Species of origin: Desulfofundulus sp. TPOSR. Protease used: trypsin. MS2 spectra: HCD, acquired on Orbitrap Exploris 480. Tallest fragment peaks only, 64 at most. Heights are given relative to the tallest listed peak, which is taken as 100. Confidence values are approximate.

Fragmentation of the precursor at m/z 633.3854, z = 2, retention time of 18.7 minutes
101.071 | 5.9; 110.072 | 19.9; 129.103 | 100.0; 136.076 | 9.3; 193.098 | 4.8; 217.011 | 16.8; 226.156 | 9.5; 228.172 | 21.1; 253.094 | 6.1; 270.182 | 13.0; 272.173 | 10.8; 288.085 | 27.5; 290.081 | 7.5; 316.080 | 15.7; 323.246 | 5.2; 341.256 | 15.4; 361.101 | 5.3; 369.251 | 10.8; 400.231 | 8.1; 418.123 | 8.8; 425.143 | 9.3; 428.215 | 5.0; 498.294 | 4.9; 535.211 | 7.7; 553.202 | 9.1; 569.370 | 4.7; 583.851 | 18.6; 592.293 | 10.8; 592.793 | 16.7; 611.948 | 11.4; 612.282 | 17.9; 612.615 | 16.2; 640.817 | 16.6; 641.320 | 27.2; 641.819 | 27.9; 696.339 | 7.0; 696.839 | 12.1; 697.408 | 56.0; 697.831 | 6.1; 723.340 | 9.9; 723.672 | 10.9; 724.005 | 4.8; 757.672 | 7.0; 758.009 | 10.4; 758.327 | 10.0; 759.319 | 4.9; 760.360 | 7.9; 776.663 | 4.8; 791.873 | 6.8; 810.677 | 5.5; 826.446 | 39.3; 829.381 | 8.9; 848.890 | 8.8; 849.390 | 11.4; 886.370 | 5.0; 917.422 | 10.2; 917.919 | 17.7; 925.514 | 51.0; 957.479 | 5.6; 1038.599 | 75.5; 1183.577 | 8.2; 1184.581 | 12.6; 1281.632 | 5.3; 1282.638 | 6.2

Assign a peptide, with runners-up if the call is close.
VKLVEPNTIPR
Probability: 99%
Not ruled out: none

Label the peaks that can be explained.
b2 at 228.172; y2 at 272.173; b3-H2O at 323.246; b3 at 341.256; b5 at 569.370; y10(2+) at 583.851; y6 at 697.408; y7 at 826.446; y8 at 925.514; y9 at 1038.599

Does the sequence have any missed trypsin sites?
Missed cleavage count: 1; located after K2.

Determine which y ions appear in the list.
y2, y6, y7, y8, y9 and y10.

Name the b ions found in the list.
b2, b3 and b5.

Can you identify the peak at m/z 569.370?
The peak at m/z 569.370 is the ion b5, which here means the first 5 residues (VKLVE), charge 1+.